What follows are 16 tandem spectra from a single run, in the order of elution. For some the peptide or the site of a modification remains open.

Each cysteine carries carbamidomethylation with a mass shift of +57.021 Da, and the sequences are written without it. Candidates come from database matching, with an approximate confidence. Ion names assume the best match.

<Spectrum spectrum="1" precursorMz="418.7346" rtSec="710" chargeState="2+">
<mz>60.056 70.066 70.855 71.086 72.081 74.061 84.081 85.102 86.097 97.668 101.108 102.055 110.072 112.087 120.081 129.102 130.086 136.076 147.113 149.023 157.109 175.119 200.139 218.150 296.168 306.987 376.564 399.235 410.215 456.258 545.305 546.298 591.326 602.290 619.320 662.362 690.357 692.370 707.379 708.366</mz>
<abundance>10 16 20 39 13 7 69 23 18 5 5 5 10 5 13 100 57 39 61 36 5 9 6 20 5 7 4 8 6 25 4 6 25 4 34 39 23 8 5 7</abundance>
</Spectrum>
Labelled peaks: 147.113 (y1); 218.150 (y2); 399.235 (b3); 456.258 (b4); 619.320 (b5); 690.357 (b6); 129.102 (y1-H2O); 130.086 (y1-NH3); 200.139 (y2-H2O); 602.290 (b5-NH3); 591.326 (a5); 662.362 (a6); 84.081 (immonium K-NH3); 86.097 (immonium L/I); 101.108 (immonium K); 102.055 (immonium E); 112.087 (immonium R-NH3); 136.076 (immonium Y)
Likeliest peptide: RLEGYAK (leaning, 70%)

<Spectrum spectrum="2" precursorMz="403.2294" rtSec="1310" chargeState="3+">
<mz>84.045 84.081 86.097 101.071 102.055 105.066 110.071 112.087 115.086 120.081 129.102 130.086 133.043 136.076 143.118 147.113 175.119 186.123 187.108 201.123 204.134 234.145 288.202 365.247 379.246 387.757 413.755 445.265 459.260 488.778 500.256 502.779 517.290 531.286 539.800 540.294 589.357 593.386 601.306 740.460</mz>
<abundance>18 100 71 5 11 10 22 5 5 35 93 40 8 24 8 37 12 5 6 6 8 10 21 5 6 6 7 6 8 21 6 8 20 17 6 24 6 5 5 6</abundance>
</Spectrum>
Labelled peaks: 147.113 (y1); 204.134 (y2); 379.246 (b6^2); 459.260 (b7^2); 502.779 (b8^2); 531.286 (b9^2); 129.102 (y1-H2O); 130.086 (y1-NH3); 186.123 (y2-H2O); 187.108 (y2-NH3); 120.081 (b2-NH3^2); 593.386 (b5-NH3); 740.460 (b6-NH3); 84.081 (immonium K-NH3); 112.087 (immonium R-NH3); 133.043 (immonium C(cam))
Likeliest peptide: VRRVVFCSGK (fairly confident, 90%)
Mods: only the fixed ones; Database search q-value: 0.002; Residues the ladder does not order: V1-F6

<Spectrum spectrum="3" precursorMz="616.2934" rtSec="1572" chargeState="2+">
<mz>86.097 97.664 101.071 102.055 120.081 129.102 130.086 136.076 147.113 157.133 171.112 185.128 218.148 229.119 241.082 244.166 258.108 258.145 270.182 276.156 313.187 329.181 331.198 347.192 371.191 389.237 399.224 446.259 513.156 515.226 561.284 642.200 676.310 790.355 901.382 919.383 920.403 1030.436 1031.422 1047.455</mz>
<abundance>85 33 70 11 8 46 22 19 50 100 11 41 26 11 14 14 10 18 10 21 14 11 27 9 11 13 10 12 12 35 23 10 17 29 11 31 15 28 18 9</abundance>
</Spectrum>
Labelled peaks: 147.113 (y1); 276.156 (y2); 389.237 (y3); 561.284 (y5); 676.310 (y6); 790.355 (y7); 919.383 (y8); 1047.455 (y9); 185.128 (b2); 313.187 (b3); 129.102 (y1-H2O); 130.086 (y1-NH3); 258.145 (y2-H2O); 901.382 (y8-H2O); 1030.436 (y9-NH3); 515.226 (y9-H2O^2); 157.133 (a2); 229.119 (internal-DI); 258.108 (internal-QE); 371.191 (internal-LQE); 86.097 (immonium L/I); 101.071 (immonium Q); 102.055 (immonium E)
Likeliest peptide: ALQENDGDIEK (confident, 99%)
Mods: none; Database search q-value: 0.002; Residues the ladder does not order: A1-L2, G7-D8

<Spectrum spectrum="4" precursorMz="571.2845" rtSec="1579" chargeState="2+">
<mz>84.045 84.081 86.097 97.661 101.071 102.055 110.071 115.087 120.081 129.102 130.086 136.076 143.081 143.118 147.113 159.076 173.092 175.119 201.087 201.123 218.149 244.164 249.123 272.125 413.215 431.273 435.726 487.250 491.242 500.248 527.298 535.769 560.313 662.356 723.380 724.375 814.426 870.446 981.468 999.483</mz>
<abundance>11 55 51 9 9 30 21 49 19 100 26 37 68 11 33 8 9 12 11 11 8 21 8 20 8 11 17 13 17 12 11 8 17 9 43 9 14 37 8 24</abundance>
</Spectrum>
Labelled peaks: 147.113 (y1); 431.273 (y4); 560.313 (y5); 723.380 (y6); 870.446 (y7); 435.726 (y7^2); 999.483 (y8); 500.248 (y8^2); 535.769 (y9^2); 143.081 (b2); 272.125 (b3); 129.102 (y1-H2O); 130.086 (y1-NH3); 981.468 (y8-H2O); 491.242 (y8-H2O^2); 115.087 (a2); 173.092 (internal-AE-CO); 201.087 (internal-AE); 84.045 (immonium E-H2O); 84.081 (immonium K-NH3); 102.055 (immonium E); 120.081 (immonium F); 136.076 (immonium Y)
Likeliest peptide: AAEFYERAGK (confident, 99%)
Mods: none; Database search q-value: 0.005; Residues the ladder does not order: R7-G9

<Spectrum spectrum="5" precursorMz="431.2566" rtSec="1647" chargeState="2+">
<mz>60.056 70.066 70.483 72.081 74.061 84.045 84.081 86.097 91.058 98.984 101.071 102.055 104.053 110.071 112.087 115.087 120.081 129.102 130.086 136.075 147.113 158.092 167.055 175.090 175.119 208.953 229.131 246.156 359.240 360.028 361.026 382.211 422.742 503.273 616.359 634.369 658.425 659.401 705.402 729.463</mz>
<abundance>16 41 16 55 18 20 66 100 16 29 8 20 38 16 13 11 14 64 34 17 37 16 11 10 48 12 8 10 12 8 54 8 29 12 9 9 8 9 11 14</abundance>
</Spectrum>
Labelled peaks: 175.119 (y1); 246.156 (y2); 359.240 (y3); 634.369 (y6); 705.402 (y7); 503.273 (b5); 616.359 (b6); 158.092 (y1-NH3); 229.131 (y2-NH3); 422.742 (prec-NH3^2); 86.097 (immonium L/I); 112.087 (immonium R-NH3); 120.081 (immonium F)
Likeliest peptide: RAFGAIAR (fairly confident, 85%)
Mods: none; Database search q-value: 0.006; Residues the ladder does not order: F3-A5

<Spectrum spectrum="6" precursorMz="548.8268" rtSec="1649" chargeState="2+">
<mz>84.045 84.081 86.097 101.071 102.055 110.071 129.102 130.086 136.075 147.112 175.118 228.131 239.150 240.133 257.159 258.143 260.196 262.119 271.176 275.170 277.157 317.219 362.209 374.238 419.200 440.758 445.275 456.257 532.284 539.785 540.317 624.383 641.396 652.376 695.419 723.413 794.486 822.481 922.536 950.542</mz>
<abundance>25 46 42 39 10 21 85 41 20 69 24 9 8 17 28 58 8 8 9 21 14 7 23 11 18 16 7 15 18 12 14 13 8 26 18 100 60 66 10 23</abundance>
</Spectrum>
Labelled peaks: 147.112 (y1); 275.170 (y2); 374.238 (y3); 445.275 (y4); 641.396 (y6); 456.257 (b4); 277.157 (b5^2); 652.376 (b6); 723.413 (b7); 362.209 (b7^2); 822.481 (b8); 950.542 (b9); 129.102 (y1-H2O); 130.086 (y1-NH3); 257.159 (y2-H2O); 258.143 (y2-NH3); 624.383 (a6); 695.419 (a7); 794.486 (a8); 540.317 (prec-NH3^2); 84.045 (immonium E-H2O); 84.081 (immonium K-NH3); 101.071 (immonium Q); 102.055 (immonium E)
Likeliest peptide: AREVPVAVQK (fairly confident, 95%)
Mods: none; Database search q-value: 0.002; Residues the ladder does not order: A1-V4

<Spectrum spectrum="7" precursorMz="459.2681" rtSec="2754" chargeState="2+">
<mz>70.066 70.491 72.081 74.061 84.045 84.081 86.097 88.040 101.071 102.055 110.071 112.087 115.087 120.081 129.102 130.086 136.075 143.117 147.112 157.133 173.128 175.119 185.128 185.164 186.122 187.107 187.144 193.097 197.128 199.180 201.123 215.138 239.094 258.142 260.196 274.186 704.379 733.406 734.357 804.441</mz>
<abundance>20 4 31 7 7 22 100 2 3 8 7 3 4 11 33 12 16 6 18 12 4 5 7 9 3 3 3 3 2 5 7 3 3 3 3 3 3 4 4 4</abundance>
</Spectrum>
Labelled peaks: 147.112 (y1); 733.406 (y7); 804.441 (y8); 185.128 (b2); 129.102 (y1-H2O); 130.086 (y1-NH3); 157.133 (a2); 173.128 (internal-SI-CO); 187.144 (internal-IT-CO); 197.128 (internal-IT-H2O); 201.123 (internal-SI); 215.138 (internal-IT); 72.081 (immonium V); 74.061 (immonium T); 84.081 (immonium K-NH3); 86.097 (immonium L/I); 88.040 (immonium D)
Likeliest peptide: LAADSITVK (tentative, 45%)

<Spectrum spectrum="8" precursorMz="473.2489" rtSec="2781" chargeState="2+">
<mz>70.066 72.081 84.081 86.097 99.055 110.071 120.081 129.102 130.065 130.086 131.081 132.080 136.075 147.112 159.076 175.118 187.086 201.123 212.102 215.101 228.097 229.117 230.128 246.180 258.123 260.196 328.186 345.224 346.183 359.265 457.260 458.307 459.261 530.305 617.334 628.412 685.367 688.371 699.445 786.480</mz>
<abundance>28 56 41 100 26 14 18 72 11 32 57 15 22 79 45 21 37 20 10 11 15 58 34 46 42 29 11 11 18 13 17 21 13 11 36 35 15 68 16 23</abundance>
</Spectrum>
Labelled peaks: 175.118 (y1); 346.183 (y4); 459.261 (y5); 530.305 (y6); 617.334 (y7); 688.371 (y8); 258.123 (b2); 230.128 (a2); 86.097 (immonium L/I)
Likeliest peptide: AWASAIGGGR (confident, 98%)
Mods: none; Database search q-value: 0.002; Residues the ladder does not order: A1-W2

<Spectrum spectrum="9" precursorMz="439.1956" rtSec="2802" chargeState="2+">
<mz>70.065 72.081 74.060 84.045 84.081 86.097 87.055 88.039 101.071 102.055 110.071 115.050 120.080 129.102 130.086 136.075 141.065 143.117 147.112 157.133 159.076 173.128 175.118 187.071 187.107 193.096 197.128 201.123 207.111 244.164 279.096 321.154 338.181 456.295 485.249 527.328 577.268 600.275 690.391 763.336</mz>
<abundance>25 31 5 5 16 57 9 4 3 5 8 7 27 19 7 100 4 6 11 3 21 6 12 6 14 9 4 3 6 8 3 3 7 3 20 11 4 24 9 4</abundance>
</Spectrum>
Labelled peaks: 175.118 (y1); 338.181 (y2); 485.249 (y3); 600.275 (y4); 763.336 (y5); 115.050 (b2); 321.154 (y2-NH3); 87.055 (a2); 279.096 (internal-YD); 88.039 (immonium D); 120.080 (immonium F); 136.075 (immonium Y)
Likeliest peptide: GGYDFYR (fairly confident, 85%)
Mods: none; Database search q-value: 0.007; Residues the ladder does not order: none

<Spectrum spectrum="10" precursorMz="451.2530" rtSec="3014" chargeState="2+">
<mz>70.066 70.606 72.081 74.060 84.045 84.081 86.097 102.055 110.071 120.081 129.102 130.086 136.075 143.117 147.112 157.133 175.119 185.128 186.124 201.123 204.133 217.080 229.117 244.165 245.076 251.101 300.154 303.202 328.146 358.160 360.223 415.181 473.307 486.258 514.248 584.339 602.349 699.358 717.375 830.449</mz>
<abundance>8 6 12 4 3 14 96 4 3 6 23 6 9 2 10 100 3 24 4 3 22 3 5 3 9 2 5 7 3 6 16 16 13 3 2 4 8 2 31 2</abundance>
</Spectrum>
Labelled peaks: 147.112 (y1); 204.133 (y2); 303.202 (y3); 360.223 (y4); 473.307 (y5); 602.349 (y6); 717.375 (y7); 185.128 (b2); 300.154 (b3); 129.102 (y1-H2O); 130.086 (y1-NH3); 186.124 (y2-H2O); 584.339 (y6-H2O); 699.358 (y7-H2O); 157.133 (a2); 201.123 (internal-LD-CO); 217.080 (internal-DE-CO); 229.117 (internal-LD); 245.076 (internal-DE); 358.160 (internal-LDE); 415.181 (internal-DELG); 72.081 (immonium V); 84.045 (immonium E-H2O); 84.081 (immonium K-NH3); 86.097 (immonium L/I); 102.055 (immonium E)
Likeliest peptide: ALDELGVGK (confident, 99%)
Mods: none; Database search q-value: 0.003; Residues the ladder does not order: A1-L2

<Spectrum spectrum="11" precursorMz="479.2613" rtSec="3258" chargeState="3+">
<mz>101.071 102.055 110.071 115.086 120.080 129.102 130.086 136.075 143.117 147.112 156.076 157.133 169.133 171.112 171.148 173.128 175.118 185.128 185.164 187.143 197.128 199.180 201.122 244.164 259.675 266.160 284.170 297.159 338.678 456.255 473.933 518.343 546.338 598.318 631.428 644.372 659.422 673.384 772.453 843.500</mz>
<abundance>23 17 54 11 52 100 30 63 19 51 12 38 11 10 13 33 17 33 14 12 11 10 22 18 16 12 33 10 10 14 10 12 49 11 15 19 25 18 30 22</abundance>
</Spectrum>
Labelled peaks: 147.112 (y1); 284.170 (y2); 546.338 (b4); 659.422 (b5); 129.102 (y1-H2O); 130.086 (y1-NH3); 266.160 (y2-H2O); 518.343 (a4); 631.428 (a5); 101.071 (immonium Q); 110.071 (immonium H); 136.075 (immonium Y)
Likeliest peptide: IRIYLQSYDHK (fairly confident, 85%)
Mods: none; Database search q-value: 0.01; Residues the ladder does not order: I1-Y4, Q6-D9

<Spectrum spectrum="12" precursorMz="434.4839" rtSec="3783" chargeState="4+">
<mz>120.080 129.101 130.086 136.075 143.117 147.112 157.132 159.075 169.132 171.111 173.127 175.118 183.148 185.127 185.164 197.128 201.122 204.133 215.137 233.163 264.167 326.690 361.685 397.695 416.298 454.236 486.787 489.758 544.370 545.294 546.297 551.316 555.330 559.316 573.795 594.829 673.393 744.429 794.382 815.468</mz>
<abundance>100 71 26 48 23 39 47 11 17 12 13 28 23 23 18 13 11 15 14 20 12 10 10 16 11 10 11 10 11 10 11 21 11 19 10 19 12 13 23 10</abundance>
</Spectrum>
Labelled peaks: 147.112 (y1); 794.382 (y8); 397.695 (y8^2); 454.236 (y9^2); 489.758 (y10^2); 546.297 (y11^2); 545.294 (y17^3); 159.075 (b2); 129.101 (y1-H2O); 130.086 (y1-NH3)
Likeliest peptide: TGVDSLAIAIGTSHGAHK (fairly confident, 90%)
Mods: none; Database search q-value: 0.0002; Residues the ladder does not order: V3-A7, G11-H17

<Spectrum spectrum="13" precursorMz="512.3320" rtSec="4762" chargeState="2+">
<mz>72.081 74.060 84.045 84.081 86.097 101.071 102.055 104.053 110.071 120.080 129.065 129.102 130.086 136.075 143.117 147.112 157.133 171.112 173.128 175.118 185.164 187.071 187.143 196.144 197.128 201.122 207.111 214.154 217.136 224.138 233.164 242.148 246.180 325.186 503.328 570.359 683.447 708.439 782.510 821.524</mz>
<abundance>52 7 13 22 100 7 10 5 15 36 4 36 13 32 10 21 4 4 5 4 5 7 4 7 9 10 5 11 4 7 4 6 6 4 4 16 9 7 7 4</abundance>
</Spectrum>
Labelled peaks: 147.112 (y1); 246.180 (y2); 570.359 (y6); 683.447 (y7); 782.510 (y8); 242.148 (b2); 129.102 (y1-H2O); 130.086 (y1-NH3); 224.138 (b2-H2O); 101.071 (a1); 214.154 (a2); 503.328 (prec-H2O^2); 143.117 (internal-IG-CO); 171.112 (internal-IG); 325.186 (internal-GPAV); 72.081 (immonium V); 84.045 (immonium Q-NH3); 84.081 (immonium K-NH3); 86.097 (immonium L/I)
Likeliest peptide: QLVIGPAVVK (fairly confident, 90%)
Mods: none; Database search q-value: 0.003; Residues the ladder does not order: Q1-L2, G5-V8

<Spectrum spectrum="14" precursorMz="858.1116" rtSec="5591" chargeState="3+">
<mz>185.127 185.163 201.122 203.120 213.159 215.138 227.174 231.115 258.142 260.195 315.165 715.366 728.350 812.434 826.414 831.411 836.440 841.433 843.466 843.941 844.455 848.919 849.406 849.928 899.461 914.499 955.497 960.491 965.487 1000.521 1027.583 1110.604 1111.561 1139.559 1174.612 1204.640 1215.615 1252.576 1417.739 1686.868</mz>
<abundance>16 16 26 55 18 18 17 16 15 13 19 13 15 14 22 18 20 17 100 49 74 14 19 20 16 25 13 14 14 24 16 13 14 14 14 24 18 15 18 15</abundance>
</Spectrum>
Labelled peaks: 843.466 (y8); 914.499 (y9); 1027.583 (y10); 1174.612 (y11); 1417.739 (y14); 1686.868 (y17); 843.941 (y17^2); 1000.521 (y20^2); 231.115 (b2); 258.142 (y2-H2O); 899.461 (y18-H2O^2); 203.120 (a2); 185.127 (internal-IA); 315.165 (internal-ASGV)
Likeliest peptide: MVGDGIAIEPTASGVM[Oxidation]LAPASGRVEK (fairly confident, 90%)
Mods: oxidation on M16; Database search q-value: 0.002; Residues the ladder does not order: M1-V2, G3-I6, A7-E9, P10-A12, S13-V15, P19-K26

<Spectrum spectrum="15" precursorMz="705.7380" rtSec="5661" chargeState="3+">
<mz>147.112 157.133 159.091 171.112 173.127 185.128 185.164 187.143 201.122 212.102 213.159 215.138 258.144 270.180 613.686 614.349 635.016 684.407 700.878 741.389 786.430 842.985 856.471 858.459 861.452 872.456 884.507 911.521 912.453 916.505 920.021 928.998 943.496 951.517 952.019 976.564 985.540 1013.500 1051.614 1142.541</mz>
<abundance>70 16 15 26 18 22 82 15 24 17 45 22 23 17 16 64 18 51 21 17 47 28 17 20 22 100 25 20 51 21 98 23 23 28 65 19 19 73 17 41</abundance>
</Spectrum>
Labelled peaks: 147.112 (y1); 842.985 (y16^2); 916.505 (y17^2); 952.019 (y18^2); 635.016 (y18^3); 213.159 (b2); 258.144 (y2-H2O); 884.507 (y17-CH4SO^2); 920.021 (y18-CH4SO^2); 911.521 (b18-H2O^2); 185.164 (a2)
Likeliest peptide: VLAM[Oxidation]ILAGGRGSRLDILSEK (tentative, 60%)

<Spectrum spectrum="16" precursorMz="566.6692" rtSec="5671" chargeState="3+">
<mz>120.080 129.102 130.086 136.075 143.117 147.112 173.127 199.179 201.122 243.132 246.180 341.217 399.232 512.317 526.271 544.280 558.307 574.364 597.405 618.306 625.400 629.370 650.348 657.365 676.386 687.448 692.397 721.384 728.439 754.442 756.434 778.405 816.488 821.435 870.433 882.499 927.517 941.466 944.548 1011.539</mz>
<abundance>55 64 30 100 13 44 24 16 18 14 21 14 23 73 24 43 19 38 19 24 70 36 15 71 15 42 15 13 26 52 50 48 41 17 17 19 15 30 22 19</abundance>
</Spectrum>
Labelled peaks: 147.112 (y1); 574.364 (y5); 687.448 (y6); 816.488 (y7); 944.548 (y8); 399.232 (b3); 512.317 (b4); 625.400 (b5); 754.442 (b6); 882.499 (b7); 1011.539 (b8); 676.386 (b11^2); 129.102 (y1-H2O); 130.086 (y1-NH3); 927.517 (y8-NH3); 597.405 (a5)
Likeliest peptide: RLELIEQEIARISK (confident, 99%)
Mods: none; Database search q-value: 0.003; Residues the ladder does not order: R1-E3, A10-R11, I12-S13

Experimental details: The peptides result from digestion with trypsin. The mass spectrometer used was Q Exactive Plus, with HCD as the fragmentation method.